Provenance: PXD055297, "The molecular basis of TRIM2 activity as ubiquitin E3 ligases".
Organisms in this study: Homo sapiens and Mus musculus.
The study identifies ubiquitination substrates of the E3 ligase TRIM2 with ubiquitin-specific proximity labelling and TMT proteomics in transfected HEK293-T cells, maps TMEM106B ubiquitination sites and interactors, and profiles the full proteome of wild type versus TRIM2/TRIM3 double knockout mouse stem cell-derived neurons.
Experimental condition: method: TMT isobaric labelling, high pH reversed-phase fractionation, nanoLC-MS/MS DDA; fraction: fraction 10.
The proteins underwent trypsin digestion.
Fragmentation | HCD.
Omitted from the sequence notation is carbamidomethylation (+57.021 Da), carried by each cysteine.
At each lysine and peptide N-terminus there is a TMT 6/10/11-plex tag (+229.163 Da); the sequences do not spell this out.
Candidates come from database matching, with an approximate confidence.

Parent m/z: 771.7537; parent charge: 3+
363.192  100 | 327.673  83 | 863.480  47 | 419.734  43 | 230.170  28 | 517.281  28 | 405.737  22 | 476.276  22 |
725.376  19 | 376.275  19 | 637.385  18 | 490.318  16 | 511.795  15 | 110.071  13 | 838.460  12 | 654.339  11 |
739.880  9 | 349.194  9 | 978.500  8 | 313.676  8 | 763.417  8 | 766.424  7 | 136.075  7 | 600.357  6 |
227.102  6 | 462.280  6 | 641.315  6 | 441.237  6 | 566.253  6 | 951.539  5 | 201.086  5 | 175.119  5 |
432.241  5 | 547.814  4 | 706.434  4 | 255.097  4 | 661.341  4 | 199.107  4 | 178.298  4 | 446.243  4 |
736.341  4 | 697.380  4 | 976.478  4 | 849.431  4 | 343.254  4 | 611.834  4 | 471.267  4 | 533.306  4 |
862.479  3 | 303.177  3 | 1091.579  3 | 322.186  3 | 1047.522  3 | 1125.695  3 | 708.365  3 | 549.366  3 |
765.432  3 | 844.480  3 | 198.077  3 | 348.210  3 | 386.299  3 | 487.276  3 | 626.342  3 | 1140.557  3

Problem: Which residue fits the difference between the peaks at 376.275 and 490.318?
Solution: The step is 114.043; asparagine (N) has residue mass 114.043 and matches it.

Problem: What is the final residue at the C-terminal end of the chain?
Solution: Lysine [K].

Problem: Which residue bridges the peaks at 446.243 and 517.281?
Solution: The gap comes to 71.038. The residue that fits is alanine (A), residue mass 71.037.

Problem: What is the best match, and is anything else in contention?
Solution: DTAHAIIAAELDPEFNK (prob. 0.99)

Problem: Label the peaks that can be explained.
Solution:
110.071: immonium H
199.107: internal PE-CO
201.086: internal AE
227.102: internal PE
230.170: cleaved tag
322.186: internal HAI
327.673: b4(2+)
363.192: b5(2+)
376.275: y1
419.734: b6(2+)
432.241: y5(2+)
446.243: b2
476.276: b7(2+)
490.318: y2
511.795: b8(2+)
517.281: b3
611.834: b10(2+)
626.342: a4
637.385: y3
654.339: b4
697.380: a5
725.376: b5
766.424: y4
838.460: b6
863.480: y5
951.539: b7
978.500: y6

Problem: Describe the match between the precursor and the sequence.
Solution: The m/z calculates to 771.7545, so the error is -1.1 ppm.

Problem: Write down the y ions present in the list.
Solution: y1, y2, y3, y4, y5 and y6.

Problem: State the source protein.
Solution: ATPase family AAA domain-containing protein 2B (ATAD2B, Q9ULI0, Homo sapiens), residues 1057 to 1073; number of other genes with the same peptide: 1.